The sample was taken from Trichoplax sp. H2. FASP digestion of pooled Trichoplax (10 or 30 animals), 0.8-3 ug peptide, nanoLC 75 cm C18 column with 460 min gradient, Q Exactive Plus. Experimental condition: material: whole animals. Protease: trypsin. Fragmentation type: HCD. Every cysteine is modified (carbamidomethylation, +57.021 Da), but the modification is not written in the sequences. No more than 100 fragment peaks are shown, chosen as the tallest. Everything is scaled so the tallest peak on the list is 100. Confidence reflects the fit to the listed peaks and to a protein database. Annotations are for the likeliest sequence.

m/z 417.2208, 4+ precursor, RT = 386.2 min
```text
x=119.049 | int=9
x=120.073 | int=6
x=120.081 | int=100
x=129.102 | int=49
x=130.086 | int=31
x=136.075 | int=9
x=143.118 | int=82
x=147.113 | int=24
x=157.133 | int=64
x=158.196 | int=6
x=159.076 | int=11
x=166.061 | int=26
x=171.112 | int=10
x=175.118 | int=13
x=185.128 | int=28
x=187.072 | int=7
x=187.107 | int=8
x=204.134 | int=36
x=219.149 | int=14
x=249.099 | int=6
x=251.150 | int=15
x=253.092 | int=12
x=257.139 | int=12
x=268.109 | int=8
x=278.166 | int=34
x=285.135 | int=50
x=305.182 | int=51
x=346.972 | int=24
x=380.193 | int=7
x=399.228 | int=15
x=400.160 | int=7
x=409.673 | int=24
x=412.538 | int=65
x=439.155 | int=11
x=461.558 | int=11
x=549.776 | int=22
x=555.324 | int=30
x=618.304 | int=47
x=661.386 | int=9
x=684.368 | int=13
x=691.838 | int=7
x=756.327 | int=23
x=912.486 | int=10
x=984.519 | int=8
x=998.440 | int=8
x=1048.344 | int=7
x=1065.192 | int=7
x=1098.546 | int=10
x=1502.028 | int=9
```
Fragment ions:
immonium F: 120.081
y1-H2O: 129.102
y1-NH3: 130.086
internal-AV-CO: 143.118
y1: 147.113
a2: 157.133
internal-TG: 159.076
internal-AV: 171.112
b2: 185.128
internal-DA: 187.072
y2-NH3: 187.107
y2: 204.134
internal-HL: 251.150
internal-HD: 253.092
internal-FH-CO: 257.139
y5++: 278.166
internal-FH: 285.135
y3: 305.182
internal-LEH: 380.193
y7++: 399.228
internal-FHD: 400.160
y11+++: 412.538
internal-HDAD: 439.155
y12+++: 461.558
y10++: 549.776
y5: 555.324
y11++: 618.304
y6: 684.368
y12++: 691.838
y8: 912.486
y10: 1098.546
Candidate: LAVFHDADLEHLTGK
Match probability: 99%
Runners-up: none
Modifications: none | Molecular formula: C75H116N20O23 | Mass error: +1.1 ppm | Matched intensity: 80% | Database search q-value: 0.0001 | Source protein: GP-PDE domain-containing protein (TRIADDRAFT_56748, B3RWH2) | Protein positions: 432-446 | Order taken from the database: L1-A2, D6-A7, H11-L12